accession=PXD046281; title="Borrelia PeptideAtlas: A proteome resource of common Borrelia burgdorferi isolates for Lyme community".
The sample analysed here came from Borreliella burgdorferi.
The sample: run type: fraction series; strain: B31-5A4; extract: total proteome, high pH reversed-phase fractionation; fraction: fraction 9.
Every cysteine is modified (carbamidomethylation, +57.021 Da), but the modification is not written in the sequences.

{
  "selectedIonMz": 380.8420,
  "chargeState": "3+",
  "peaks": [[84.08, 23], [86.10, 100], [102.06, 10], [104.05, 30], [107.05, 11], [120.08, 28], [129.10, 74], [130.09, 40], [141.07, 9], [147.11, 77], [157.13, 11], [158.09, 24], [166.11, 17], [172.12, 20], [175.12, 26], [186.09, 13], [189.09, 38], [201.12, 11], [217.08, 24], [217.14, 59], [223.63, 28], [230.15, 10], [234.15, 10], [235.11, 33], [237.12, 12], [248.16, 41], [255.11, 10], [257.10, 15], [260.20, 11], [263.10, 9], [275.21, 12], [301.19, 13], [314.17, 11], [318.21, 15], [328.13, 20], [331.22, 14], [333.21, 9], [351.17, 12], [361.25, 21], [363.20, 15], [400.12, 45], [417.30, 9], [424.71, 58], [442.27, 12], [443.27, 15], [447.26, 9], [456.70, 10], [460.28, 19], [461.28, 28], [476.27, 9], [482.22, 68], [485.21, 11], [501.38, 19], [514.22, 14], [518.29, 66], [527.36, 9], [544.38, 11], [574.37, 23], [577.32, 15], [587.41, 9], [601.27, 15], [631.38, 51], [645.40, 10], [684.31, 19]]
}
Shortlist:
- IDFM[Oxidation]GDDRR: 0.99
Modifications: oxidation on M4
Molecular formula: C46H73N15O17S
Calculated monoisotopic mass: 1139.5030 Da
Precursor error: +1.1 ppm
Share of listed intensity explained: 29%
Cleavages seen: 5 of 8
Ion assignments:
86.10 imm(L/I)
482.22 y8-CH4SO 2+
424.71 y7-CH4SO 2+
104.05 imm(M)
120.08 imm(F)
223.63 y3 2+
175.12 y1
158.09 y1-NH3
166.11 y2 2+
601.27 y5-NH3
514.22 y8 2+
331.22 y2
201.12 a2
456.70 y7 2+